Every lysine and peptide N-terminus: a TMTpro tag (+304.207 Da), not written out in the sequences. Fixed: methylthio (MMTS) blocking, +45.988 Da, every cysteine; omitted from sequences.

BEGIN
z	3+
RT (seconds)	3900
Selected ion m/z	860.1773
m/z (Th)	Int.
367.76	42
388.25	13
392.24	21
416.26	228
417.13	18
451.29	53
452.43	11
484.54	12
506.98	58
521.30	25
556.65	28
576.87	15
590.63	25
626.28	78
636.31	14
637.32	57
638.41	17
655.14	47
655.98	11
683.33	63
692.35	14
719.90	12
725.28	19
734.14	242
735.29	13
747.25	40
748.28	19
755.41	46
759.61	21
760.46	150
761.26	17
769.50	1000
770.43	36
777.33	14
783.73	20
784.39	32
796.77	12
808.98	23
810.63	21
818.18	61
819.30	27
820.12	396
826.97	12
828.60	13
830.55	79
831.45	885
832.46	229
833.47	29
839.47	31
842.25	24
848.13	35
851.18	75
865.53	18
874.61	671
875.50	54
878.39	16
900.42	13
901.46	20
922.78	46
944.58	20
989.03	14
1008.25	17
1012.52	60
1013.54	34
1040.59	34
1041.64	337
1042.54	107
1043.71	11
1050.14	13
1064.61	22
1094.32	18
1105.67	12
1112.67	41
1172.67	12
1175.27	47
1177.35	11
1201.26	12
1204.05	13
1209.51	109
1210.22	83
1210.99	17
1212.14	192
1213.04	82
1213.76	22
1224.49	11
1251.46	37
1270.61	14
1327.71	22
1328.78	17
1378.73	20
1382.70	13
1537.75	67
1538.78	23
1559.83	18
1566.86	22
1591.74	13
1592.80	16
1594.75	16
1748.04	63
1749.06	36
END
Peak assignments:
y3++	367.76
b1+	392.24
y4++	416.26
b4++	506.98
y6++	521.30
b7++	626.28
y2+	637.32
y2+ isotope	638.41
b9++	683.33
b10++ or y3+	734.14
b11-H2O++	760.46
b11++	769.50
b12-H2O++	808.98
b12++	818.18
y4+	831.45
y4+ isotope	832.46
b13++	874.61
b4+	1012.52
b4+ isotope	1013.54
y6+	1041.64
y6+ isotope	1042.54
b16++	1064.61
y7+	1112.67
y8+	1213.76
y10+	1327.71
y10+ isotope	1328.78
b11+	1537.75
b11+ isotope	1538.78
y13+	1566.86
b13+	1748.04
b13+ isotope	1749.06
Interpretation: SSTKPAAGGTAPLPPWK
Estimated confidence: 0.99
Runners-up: -
Formula: C100[13C]21H195N23[15N]6O31
Calculated monoisotopic mass: 2577.5100 Da
Mass error: +0.0 ppm
Matched intensity: 67%
Cleavages seen: 11 of 16
Taxon: Homo sapiens
Residues the ladder does not order: S2-K4, P5-A7

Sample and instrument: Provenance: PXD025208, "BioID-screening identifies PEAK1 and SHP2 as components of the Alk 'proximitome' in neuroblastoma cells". The sample material stems from Homo sapiens. Conditions of this sample: strain: neuroblastoma cell line expressing inducible ALK-BirA*; material: cells; extract: streptavidin pull-down of biotinylated proteins. Digested with trypsin. Measured on Orbitrap Fusion Lumos (CID). Fragments were measured at unit resolution, so match them within 0.5 m/z.